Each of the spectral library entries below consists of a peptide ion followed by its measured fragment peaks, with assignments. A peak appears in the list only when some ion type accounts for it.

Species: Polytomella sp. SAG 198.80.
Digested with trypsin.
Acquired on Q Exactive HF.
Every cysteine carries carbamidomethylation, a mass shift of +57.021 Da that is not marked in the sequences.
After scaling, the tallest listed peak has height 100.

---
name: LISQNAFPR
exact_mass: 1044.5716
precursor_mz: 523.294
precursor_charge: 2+
mz_array: [120.081, 175.119, 199.181, 201.124, 255.145, 272.172, 401.176, 419.239, 490.281, 604.321, 715.355, 732.384, 819.410]
intensity_array: [5, 9, 7, 8, 2, 5, 2, 3, 3, 15, 4, 9, 100]
label: ["imm F", "y1", "a2", "internal-IS", "y2-NH3", "y2", "internal-SQNA", "y3", "y4", "y5", "y6-NH3", "y6", "y7"]
Confidence: firm, 99%

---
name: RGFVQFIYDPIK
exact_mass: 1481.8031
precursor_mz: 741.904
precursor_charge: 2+
mz_array: [129.102, 136.075, 147.112, 183.148, 211.143, 260.195, 357.248, 588.322, 707.397, 718.362, 735.390, 820.476, 831.444, 848.476, 983.540, 1011.538, 1109.532, 1126.560, 1223.614, 1308.702, 1336.688]
intensity_array: [1, 1, 2, 2, 1, 1, 7, 4, 3, 2, 11, 4, 1, 9, 7, 6, 13, 100, 2, 12, 5]
label: ["y1-H2O", "imm Y", "y1", "internal-PI-CO", "internal-PI", "y2", "y3", "b5", "a6", "b6-NH3", "b6", "a7", "b7-NH3", "b7", "a8", "b8", "b9-NH3", "b9", "b10", "y11-H2O", "b11"]
Confidence: firm, 99%

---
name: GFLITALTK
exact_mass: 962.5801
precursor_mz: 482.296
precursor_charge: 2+
mz_array: [120.080, 129.102, 130.086, 147.112, 177.101, 205.096, 248.159, 268.164, 286.176, 318.181, 343.233, 387.221, 399.258, 432.280, 533.326, 646.409, 759.495]
intensity_array: [48, 41, 5, 11, 37, 21, 20, 15, 8, 6, 5, 6, 11, 12, 74, 100, 30]
label: ["imm F", "y1-H2O", "y1-NH3", "y1", "a2", "b2", "y2", "internal-ITA-H2O", "internal-ITA", "b3", "y3-H2O", "internal-TALT", "internal-LITA", "y4", "y5", "y6", "y7"]
Confidence: firm, 99%